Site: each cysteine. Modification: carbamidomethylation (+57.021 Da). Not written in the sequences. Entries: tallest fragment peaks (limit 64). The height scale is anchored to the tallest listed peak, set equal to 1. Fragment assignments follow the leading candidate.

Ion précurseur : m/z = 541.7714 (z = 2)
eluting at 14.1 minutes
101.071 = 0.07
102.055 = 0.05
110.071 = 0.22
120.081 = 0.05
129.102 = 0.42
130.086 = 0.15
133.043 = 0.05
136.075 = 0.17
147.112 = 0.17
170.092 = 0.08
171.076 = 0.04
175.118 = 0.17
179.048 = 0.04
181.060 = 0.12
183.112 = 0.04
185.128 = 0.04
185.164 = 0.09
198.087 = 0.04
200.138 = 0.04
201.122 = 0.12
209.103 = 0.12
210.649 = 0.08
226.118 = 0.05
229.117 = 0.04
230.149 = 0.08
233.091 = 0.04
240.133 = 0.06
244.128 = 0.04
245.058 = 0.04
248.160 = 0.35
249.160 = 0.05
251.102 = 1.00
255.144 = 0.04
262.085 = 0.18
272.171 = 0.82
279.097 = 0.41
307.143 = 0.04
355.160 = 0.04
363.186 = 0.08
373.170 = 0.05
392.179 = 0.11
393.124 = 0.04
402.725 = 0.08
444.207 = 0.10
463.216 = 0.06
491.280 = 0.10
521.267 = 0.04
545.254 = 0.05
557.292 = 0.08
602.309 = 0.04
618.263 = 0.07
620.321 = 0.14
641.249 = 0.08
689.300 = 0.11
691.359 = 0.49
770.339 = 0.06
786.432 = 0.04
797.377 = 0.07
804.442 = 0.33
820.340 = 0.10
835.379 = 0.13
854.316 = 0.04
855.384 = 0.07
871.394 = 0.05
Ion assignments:
  147.112 y1
  248.160 y2
  363.186 y3
  491.280 y4
  620.321 y5
  691.359 y6
  804.442 y7
  402.725 y7^2
  279.097 b2
  392.179 b3
  463.216 b4
  835.379 b7
  129.102 y1-18
  130.086 y1-17
  230.149 y2-18
  602.309 y5-18
  786.432 y7-18
  251.102 a2
  185.128 int(LA)
  244.128 int(KD)
  355.160 int(EKD-18)
  373.170 int(EKD)
  444.207 int(AEKD)
  102.055 imm(E)
  136.075 imm(Y)
Call: DYLAEKDTK
Confidence in the match: 0.99
Monoisotopic mass: 1081.5292 Da | Bond coverage: 7 of 8 | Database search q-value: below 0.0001 | Order taken from the database: D1-Y2
Probable co-eluting peptide: NM[Oxidation]MAACDPR (2+, m/z 541.21): y1 175.118, b2 262.085, y2 272.171, b3 393.124, y5 618.263, y6 689.300, y7 820.340

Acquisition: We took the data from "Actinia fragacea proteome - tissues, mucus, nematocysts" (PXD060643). Taxonomy: Actinia fragacea. The sample: material: nematocysts; extract: SDT buffer protein extract, trypsin digest. Digested with trypsin. The experiment used Q Exactive HF as its mass spectrometer.